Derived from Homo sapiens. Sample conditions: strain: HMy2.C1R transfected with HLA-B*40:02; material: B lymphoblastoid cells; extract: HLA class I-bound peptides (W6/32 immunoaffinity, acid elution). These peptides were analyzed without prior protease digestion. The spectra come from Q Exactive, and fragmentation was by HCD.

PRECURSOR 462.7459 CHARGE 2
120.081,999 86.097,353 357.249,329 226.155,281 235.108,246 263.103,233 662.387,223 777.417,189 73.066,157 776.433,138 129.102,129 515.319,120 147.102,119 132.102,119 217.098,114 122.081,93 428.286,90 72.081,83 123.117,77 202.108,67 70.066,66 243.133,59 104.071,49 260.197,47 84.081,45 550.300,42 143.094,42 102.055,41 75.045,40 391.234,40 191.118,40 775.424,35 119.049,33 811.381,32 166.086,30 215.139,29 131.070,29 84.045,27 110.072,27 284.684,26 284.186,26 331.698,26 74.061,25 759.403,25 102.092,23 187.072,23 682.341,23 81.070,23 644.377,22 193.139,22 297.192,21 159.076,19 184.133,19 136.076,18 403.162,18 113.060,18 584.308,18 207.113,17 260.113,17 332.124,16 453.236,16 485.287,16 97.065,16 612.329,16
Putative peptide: FDFSAPKI
Reliability: near certain
Monoisotopic mass: 923.4753 Da
Precursor error: +2.1 ppm
Intensity explained: 64%
Bond coverage: 7 of 7
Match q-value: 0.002
Measured neutral mass: 923.477 Da
Explained peaks: 120.08 [F immonium] | 86.10 [L/I immonium] | 357.25 [y3] | 226.16 [int(PK)] | 235.11 [a2] | 263.10 [b2] | 662.39 [y6] | 777.42 [y7] | 515.32 [y5] | 132.10 [y1] | 428.29 [y4] | 70.07 [P immonium] | 260.20 [y2] | 84.08 [K-NH3 immonium] | 331.70 [y6++] | 759.40 [y7-H2O] | 644.38 [y6-H2O] | 297.19 [int(APK)] | 159.08 [int(SA)]